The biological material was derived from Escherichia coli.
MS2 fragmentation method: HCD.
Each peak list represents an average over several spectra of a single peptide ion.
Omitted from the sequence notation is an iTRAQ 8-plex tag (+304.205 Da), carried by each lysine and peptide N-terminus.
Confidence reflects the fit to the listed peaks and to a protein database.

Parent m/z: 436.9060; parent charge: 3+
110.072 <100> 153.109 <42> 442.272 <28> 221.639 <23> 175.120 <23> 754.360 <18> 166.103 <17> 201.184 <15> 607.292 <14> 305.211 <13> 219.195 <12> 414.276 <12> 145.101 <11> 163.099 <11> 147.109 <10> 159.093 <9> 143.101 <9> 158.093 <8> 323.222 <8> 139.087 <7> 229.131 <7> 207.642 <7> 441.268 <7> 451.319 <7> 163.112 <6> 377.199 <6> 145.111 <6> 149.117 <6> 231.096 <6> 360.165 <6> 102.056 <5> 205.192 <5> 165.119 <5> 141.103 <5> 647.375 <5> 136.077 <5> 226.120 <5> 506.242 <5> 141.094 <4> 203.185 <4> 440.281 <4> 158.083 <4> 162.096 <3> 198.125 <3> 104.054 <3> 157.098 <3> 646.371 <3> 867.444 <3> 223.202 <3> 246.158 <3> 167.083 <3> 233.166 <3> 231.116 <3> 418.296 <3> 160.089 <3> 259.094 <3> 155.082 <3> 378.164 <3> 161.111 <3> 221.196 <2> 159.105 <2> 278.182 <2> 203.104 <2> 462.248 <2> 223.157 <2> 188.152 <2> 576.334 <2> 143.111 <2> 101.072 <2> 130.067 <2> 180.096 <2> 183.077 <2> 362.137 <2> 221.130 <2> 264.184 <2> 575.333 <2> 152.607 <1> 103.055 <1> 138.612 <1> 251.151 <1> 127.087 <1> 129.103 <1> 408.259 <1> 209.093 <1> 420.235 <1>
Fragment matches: y1 +R at 175.120, y2 +A at 246.158, y3 +M at 377.199, y4 +E at 506.242, y5 +T at 607.292, y5+++ at 203.104, y6 +F at 754.360, y7 +I at 867.444, b1 +H at 442.272, b1++ at 221.639, b2++ +I at 278.182, y1-NH3 at 158.093, y2-NH3 at 229.131, a1 at 414.276, internal TE at 231.096, internal TEM at 362.137, internal FTE at 378.164, imm. E at 102.056, imm. M at 104.054, imm. H at 110.072, tag ion at 305.211
Potential peptides: {"HIFTEMAR": "99%"}
Elemental formula: C51[13C]7H93N16[15N]O15S
Calculated mass: 1307.6963 Da
Species: Escherichia coli